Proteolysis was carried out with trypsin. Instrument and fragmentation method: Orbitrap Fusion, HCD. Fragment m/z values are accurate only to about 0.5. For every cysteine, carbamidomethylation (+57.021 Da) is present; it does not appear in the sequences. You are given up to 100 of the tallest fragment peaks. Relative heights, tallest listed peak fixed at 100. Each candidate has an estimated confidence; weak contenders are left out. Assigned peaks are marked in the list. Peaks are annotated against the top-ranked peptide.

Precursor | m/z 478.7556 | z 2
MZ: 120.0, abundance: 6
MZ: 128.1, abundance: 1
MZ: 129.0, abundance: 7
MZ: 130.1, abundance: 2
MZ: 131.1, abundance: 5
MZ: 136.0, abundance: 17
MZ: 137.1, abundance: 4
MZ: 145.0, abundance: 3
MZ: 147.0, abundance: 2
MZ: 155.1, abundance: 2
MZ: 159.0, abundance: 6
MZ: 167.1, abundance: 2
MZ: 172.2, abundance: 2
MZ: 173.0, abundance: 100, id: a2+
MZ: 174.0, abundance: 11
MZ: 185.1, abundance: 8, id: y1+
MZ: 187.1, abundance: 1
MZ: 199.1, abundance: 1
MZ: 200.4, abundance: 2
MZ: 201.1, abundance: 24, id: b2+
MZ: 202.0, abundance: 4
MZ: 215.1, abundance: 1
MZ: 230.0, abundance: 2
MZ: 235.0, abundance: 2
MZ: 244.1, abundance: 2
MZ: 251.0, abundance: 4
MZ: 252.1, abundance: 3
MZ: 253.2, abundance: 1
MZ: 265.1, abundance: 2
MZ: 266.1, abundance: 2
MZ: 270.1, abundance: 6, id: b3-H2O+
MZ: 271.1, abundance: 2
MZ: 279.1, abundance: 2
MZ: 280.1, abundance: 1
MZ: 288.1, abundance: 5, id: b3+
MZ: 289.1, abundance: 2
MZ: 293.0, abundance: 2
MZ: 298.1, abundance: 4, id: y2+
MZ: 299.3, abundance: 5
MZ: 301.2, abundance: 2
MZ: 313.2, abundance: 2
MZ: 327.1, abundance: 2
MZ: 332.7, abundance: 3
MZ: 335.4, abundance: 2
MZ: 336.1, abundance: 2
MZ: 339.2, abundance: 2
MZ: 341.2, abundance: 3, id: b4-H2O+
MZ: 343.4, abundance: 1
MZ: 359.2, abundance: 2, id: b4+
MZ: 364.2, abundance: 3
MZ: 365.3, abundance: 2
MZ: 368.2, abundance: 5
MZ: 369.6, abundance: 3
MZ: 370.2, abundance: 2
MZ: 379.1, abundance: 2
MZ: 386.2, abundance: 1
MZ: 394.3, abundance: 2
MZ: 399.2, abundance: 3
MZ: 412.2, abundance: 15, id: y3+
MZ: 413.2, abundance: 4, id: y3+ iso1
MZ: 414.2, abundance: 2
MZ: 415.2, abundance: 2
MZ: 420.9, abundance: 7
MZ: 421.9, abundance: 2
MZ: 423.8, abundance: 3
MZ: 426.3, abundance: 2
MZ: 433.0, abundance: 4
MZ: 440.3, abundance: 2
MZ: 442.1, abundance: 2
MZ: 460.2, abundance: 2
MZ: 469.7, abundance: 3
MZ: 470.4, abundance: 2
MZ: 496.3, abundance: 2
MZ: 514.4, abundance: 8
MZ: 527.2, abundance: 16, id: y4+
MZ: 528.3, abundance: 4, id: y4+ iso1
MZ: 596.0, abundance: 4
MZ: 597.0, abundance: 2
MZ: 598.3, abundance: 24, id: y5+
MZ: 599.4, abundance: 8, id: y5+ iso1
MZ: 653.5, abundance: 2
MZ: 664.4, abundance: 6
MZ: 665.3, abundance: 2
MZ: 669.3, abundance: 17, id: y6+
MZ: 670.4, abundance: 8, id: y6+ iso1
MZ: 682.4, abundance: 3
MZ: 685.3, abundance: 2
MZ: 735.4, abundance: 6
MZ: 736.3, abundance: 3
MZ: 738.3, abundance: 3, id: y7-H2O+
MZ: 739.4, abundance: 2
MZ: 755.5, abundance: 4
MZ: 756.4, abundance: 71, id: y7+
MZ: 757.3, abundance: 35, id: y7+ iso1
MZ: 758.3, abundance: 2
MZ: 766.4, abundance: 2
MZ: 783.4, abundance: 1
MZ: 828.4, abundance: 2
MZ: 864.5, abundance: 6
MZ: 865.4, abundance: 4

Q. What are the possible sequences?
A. SLSAADNIR[Label:13C(6)15N(4)] - very high

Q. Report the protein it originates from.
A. Pre-mRNA-splicing factor ATP-dependent RNA helicase PRP43 (PRP43, P53131), residues 612 to 620.

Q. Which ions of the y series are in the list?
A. y1, y2, y3, y4, y5, y6 and y7.

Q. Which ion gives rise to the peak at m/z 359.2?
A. Peak m/z 359.2 -> b4+: the first 4 residues (SLSA), charge 1+.

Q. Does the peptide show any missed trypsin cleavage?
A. No missed cleavages.